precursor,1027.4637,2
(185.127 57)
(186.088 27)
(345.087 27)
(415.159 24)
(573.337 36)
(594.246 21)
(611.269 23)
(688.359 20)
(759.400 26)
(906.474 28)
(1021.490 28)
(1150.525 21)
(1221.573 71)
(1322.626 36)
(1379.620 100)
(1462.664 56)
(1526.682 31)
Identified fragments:
y1	185.127
b2	186.088
b4	415.159
y4	573.337
y5	688.359
y6	759.400
y7	906.474
y8	1021.490
y9	1150.525
y10	1221.573
y11	1322.626
y12	1379.620
y13	1526.682
Leading candidate: GQNDLM[Oxidation]GTAEDFADQFLR[Label:13C(6)15N(4)]
Confidence: confident
Other candidates: none
Molecular formula: C80[13C]6H130N20[15N]4O32S; Share of listed intensity explained: 80%; Backbone bonds with an ion: 13 of 17; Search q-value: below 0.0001; Observed mass: 2052.913 Da; Stretches of unproven order: G1-Q2, N3-D4, Q15-L17

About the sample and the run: Experimental condition: organism: Homo sapiens; hepatitis C virus; strain: Huh7.5; material: cell lysate streptavidin pull-down; extract: biotinylated proteins, streptavidin enrichment, in-gel trypsin digest. Proteolytic enzyme: trypsin. Acquisition: HCD on Q Exactive.